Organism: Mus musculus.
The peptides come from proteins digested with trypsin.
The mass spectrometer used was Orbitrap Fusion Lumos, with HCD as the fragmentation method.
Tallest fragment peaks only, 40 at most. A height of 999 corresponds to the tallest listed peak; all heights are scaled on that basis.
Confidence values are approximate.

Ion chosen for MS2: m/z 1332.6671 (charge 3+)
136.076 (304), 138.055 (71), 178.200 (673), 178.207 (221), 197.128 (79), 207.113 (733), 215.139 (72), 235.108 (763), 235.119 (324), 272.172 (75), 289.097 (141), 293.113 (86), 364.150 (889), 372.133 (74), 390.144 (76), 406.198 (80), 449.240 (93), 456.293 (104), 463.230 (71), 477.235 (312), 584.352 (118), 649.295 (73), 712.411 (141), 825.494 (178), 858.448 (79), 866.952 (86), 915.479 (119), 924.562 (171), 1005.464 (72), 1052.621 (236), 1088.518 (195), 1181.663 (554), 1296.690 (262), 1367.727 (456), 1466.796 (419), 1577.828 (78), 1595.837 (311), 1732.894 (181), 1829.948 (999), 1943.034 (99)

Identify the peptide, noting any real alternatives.
AYEIIC[Carbamidomethyl]QTM[Oxidation]QENSGLVVTLPHEVADEQVLQQALRP (confident, 99%)

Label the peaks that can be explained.
136.076  immonium Y
197.128  internal-TL-H2O
207.113  a2
215.139  internal-TL
235.108  b2
235.119  internal-PH
272.172  y2
289.097  internal-C[Carbamidomethyl]Q
293.113  internal-YE
364.150  b3
372.133  internal-C[Carbamidomethyl]QT-H2O
390.144  internal-C[Carbamidomethyl]QT
406.198  internal-YEI
449.240  a4
456.293  y4
463.230  internal-PHEV
477.235  b4
584.352  y5
649.295  internal-PHEVAD
712.411  y6
825.494  y7
866.952  y15++
915.479  y16++
924.562  y8
1052.621  y9
1181.663  y10
1296.690  y11
1367.727  y12
1466.796  y13
1577.828  y14-H2O
1595.837  y14
1732.894  y15
1829.948  y16
1943.034  y17

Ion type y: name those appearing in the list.
y2, y4, y5, y6, y7, y8, y9, y10, y11, y12, y13, y14, y15, y16 and y17.

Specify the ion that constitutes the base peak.
mz=1829.948; ion=y16; description=the last 16 residues (PHEVADEQVLQQALRP), charge 1+